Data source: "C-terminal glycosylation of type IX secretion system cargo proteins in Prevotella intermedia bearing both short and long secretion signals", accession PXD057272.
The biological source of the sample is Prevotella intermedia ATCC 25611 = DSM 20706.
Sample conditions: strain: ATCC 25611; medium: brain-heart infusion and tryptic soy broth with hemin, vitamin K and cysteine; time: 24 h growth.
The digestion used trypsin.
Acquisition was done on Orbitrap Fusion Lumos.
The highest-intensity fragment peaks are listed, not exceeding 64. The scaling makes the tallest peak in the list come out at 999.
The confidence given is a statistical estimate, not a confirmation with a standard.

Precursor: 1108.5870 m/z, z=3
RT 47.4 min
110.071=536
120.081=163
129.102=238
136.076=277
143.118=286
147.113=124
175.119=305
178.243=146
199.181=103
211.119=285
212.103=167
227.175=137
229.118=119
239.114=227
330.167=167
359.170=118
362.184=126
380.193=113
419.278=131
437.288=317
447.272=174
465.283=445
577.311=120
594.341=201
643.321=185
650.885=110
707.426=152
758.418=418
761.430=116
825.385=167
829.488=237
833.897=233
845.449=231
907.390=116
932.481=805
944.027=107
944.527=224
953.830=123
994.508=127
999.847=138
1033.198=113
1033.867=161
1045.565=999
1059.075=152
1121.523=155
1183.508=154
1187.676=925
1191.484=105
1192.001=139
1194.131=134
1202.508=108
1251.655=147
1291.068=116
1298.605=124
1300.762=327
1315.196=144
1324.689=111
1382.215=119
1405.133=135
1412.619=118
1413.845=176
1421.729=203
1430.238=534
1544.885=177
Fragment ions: 175.119 (y(1)), 758.418 (y(7)), 845.449 (y(8)), 932.481 (y(9)), 1045.565 (y(10)), 1187.676 (y(11)), 594.341 (y(11)++), 1300.762 (y(12)), 650.885 (y(12)++), 1413.845 (y(13)), 707.426 (y(13)++), 1544.885 (y(14)), 829.488 (y(15)++), 944.027 (y(17)++), 1194.131 (y(22)++), 1324.689 (y(24)++), 1430.238 (y(26)++), 1033.198 (y(28)+++), 227.175 (b(2)), 465.283 (b(4)), 994.508 (b(9)), 833.897 (b(15)++), 359.170 (y(3)-NH3), 1421.729 (y(26)-NH3++), 447.272 (b(4)-H2O), 825.385 (b(15)-NH3++), 199.181 (a(2)), 437.288 (a(4)), 211.119 (int(TH-CO)), 212.103 (int(PN)), 229.118 (int(LD)), 239.114 (int(TH)), 330.167 (int(TLD)), 110.071 (H immonium), 120.081 (F immonium), 944.527 (y(17)++ isotope)
Candidates:
- IITHPNFNGNTLDNDIMLIK(me)LSSPATLNSR - high
Modifications: methylation on K20; Chemical formula: C145H239N41O46S; Monoisotopic mass: 3322.7344 Da; Intensity explained: 71%; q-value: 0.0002